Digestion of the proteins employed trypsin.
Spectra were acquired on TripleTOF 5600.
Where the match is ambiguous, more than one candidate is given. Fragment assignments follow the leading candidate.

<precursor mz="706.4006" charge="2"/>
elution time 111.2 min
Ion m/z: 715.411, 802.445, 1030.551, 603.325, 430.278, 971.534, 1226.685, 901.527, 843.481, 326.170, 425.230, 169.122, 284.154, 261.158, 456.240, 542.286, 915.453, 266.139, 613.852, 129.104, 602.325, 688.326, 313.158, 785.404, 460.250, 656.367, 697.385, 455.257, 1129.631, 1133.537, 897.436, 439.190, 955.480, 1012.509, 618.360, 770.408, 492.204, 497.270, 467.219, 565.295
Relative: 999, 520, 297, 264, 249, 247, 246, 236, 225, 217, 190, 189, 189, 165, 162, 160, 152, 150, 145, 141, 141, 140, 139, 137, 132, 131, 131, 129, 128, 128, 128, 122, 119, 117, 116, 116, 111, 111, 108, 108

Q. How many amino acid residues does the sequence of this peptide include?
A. 14 amino acid residues.

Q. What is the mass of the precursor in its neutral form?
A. 1410.787 Da, i.e. (m/z − 1.00728) × 2.

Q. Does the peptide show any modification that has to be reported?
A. No, none.

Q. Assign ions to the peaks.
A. 129.104 = y1-H2O | 261.158 = y3 | 326.170 = internal-PVE | 613.852 = y12++ | 618.360 = y6 | 697.385 = b7 | 715.411 = y7 | 785.404 = y8-NH3 | 802.445 = y8 | 901.527 = y9 | 1030.551 = y10 | 1129.631 = y11 | 1226.685 = y12

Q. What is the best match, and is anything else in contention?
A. GKPVEVSPPFLGGK (confidence 99%)

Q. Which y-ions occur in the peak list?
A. y3, y6, y7, y8, y9, y10, y11 and y12.

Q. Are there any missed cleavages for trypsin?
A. No missed cleavages.

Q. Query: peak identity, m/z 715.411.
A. Ion: y7. m/z: 715.411. Corresponds to the last 7 residues (PPFLGGK), charge 1+.

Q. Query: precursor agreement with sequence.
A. Calculation gives m/z 706.4008, hence an error of -0.3 ppm.